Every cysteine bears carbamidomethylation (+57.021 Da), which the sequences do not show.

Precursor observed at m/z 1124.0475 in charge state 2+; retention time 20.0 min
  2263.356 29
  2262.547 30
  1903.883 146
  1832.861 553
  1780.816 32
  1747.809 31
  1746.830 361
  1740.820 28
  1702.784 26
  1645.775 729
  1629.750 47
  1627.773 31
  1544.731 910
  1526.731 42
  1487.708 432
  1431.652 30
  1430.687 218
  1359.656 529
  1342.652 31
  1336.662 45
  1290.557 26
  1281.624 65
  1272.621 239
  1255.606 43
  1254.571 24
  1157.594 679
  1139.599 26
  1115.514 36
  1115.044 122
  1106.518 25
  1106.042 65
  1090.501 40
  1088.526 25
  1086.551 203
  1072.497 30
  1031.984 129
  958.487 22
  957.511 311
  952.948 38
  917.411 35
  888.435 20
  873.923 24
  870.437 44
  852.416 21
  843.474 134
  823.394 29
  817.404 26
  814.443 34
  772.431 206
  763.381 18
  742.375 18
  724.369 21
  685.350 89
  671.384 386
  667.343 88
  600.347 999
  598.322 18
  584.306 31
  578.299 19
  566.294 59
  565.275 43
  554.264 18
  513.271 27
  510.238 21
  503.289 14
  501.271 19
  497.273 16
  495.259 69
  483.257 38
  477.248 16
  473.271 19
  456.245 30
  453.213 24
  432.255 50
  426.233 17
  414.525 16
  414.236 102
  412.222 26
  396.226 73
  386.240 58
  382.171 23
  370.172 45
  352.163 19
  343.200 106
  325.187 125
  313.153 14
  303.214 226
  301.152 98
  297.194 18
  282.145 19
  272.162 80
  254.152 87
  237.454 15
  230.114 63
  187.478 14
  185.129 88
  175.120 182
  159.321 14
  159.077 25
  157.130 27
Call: ALSAASTTGGASDAENATAPAEKR
Probability: 99%
Lower-ranked matches: none
Molecular formula: C90H151N29O38
Theoretical neutral mass: 2246.0775 Da
Error: +1.3 ppm
Share of listed intensity explained: 80%
Cleavages seen: 23 of 23
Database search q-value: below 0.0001
Protein: calcium/calmodulin-dependent protein kinase (SMACR_04619, A0A8S9A796)
Species: Sordaria macrospora
Observed mass: 2246.080 Da
Fragment annotation: 175.120 y1, 303.214 y2, 432.255 y3, 503.289 y4, 600.347 y5, 671.384 y6, 772.431 y7, 843.474 y8, 957.511 y9, 1086.551 y10, 1157.594 y11, 1272.621 y12, 1359.656 y13, 1430.687 y14, 1487.708 y15, 1544.731 y16, 1645.775 y17, 823.394 y17++, 1746.830 y18, 873.923 y18++, 952.948 y20++, 1031.984 y22++, 1088.526 y23++, 185.129 b2, 272.162 b3, 343.200 b4, 414.236 b5, 501.271 b6, 817.404 b10, 888.435 b11, 1090.501 b13, 1255.606 y12-NH3, 1526.731 y16-H2O, 1627.773 y17-H2O, 254.152 b3-H2O, 325.187 b4-H2O, 396.226 b5-H2O, 483.257 b6-H2O, 584.306 b7-H2O, 685.350 b8-H2O, 742.375 b9-H2O, 870.437 b11-H2O, 1072.497 b13-H2O, 1629.750 b19-H2O, 157.130 a2, 386.240 a5, 473.271 a6, 1115.044 precursor-H2O++, 159.077 SA internal, 230.114 SAA internal, 426.233 PAEK internal

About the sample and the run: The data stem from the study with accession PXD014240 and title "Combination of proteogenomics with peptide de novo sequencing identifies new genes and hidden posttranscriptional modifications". Species: Sordaria macrospora. Sample conditions: strain: R19027 (wild type); genotype: wild type; genome: PRJNA391581; material: mycelium; time: 7 days; medium: BMM liquid medium; method: trypsin digestion, pH 8. The enzyme used for digestion was trypsin.